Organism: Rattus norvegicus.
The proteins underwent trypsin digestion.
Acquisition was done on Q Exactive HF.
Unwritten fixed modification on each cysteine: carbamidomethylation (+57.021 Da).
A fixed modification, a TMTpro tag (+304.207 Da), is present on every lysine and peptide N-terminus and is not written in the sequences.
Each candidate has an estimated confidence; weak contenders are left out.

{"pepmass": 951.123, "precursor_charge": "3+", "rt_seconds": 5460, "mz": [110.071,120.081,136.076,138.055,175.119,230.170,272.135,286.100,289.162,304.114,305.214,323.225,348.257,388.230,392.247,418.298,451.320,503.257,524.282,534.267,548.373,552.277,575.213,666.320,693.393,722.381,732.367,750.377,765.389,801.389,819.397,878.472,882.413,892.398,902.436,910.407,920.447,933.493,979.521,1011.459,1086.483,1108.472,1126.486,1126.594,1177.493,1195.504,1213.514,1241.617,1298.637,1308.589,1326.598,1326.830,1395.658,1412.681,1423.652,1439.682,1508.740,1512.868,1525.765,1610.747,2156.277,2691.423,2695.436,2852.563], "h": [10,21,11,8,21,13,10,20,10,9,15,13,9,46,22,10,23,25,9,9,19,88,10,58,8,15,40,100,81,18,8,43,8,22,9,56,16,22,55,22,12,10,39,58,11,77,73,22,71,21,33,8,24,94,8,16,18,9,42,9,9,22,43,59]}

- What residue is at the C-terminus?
  Arginine [R].

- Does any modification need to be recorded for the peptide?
  No, there is none to report.

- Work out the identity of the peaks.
  120.08 immonium F | 136.08 immonium Y | 175.12 y1 | 272.14 y2-NH3 | 289.16 y2 | 304.11 TDS internal | 305.21 cleaved tag | 388.23 y3 | 392.25 b1 | 503.26 y4 | 524.28 a2 | 534.27 b2-H2O | 552.28 b2 | 575.21 PTCTD internal | 666.32 y5 | 722.38 a4 | 732.37 b4-H2O | 750.38 b4 | 765.39 y6 | 878.47 y7 | 882.41 a5 | 892.40 b5-H2O | 910.41 b5 | 979.52 y8 | 1011.46 b6 | 1108.47 b7-H2O | 1126.49 b7 | 1126.59 y9 | 1195.50 b8-H2O | 1213.51 b8 | 1241.62 y10 | 1298.64 y11 | 1308.59 b9-H2O | 1326.60 b9 | 1395.66 y12-NH3 | 1412.68 y12 | 1439.68 b10 | 1508.74 y13-NH3 | 1525.77 y13 | 1610.75 b12

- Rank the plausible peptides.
  SCPTCTDSLLNGDFTIVYDVNR (confidence 99%)

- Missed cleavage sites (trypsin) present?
  Count: 0.

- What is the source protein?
  Inter-alpha-trypsin inhibitor heavy chain H3 (Itih3, Q63416), residues 235 to 256.

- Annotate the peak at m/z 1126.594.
  At m/z 1126.594 the ion is y9, which denotes the last 9 residues (FTIVYDVNR), charge 1+.

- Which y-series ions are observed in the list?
  y1, y2, y3, y4, y5, y6, y7, y8, y9, y10, y11, y12 and y13.